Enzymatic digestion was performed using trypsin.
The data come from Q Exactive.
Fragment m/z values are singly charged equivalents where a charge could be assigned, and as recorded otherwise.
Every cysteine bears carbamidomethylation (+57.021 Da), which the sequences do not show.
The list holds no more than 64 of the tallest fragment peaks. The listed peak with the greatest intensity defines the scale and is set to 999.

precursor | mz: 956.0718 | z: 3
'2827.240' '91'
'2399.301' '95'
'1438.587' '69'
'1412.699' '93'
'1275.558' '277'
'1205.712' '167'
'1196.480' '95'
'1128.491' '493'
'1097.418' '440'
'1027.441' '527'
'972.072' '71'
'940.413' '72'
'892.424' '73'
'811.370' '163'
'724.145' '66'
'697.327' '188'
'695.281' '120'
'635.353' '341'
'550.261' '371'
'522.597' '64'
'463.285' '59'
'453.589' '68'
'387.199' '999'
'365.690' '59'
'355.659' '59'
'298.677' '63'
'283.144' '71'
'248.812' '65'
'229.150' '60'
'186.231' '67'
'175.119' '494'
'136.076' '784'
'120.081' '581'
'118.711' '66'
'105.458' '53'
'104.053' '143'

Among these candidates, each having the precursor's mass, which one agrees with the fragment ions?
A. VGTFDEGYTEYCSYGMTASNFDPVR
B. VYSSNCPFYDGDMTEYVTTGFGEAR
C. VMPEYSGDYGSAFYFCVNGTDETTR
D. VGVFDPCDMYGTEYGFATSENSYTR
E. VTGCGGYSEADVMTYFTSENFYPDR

E

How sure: 0.99
Peak annotations: imm(M) at 104.053; imm(F) at 120.081; imm(Y) at 136.076; y1 at 175.119; y3 at 387.199; y4 at 550.261; b7 at 695.281; y5 at 697.327; y6 at 811.370; y7 at 940.413; y8 at 1027.441; b11 at 1097.418; y9 at 1128.491; b12 at 1196.480; y10 at 1275.558